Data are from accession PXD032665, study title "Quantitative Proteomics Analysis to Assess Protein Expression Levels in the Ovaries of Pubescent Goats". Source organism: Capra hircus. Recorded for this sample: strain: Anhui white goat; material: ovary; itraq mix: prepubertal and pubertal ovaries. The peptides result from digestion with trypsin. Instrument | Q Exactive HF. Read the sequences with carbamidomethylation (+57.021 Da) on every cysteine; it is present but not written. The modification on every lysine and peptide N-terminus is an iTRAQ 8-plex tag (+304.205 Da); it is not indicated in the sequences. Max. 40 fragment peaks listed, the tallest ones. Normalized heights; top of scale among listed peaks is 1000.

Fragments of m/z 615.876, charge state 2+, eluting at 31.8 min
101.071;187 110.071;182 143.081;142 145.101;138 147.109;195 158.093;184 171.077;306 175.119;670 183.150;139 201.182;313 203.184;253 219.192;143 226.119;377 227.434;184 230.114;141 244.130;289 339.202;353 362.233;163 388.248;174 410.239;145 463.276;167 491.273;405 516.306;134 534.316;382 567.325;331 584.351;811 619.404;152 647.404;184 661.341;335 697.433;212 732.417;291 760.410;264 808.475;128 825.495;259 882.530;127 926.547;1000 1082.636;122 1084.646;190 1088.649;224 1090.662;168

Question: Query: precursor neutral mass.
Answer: It is 1229.737 Da, since (m/z − 1.00728) × 2 gives that value.

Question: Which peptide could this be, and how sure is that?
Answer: TQIPLQAR
Certainty: 98%

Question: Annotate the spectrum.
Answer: 101.07 imm Q, 158.09 y1-NH3+, 175.12 y1+, 339.20 internal-QIP, 410.24 internal-PLQA, 516.31 b2-H2O+, 534.32 b2+, 567.33 y5-NH3+, 584.35 y5+, 619.40 a3+, 647.40 b3+, 697.43 y6+, 808.48 y7-NH3+, 825.50 y7+

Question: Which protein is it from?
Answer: Baculoviral IAP repeat containing 2 (A0A8C2RED8), residues 506 to 513; number of other genes with the same peptide: 3.

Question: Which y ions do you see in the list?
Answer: y1, y5, y6 and y7.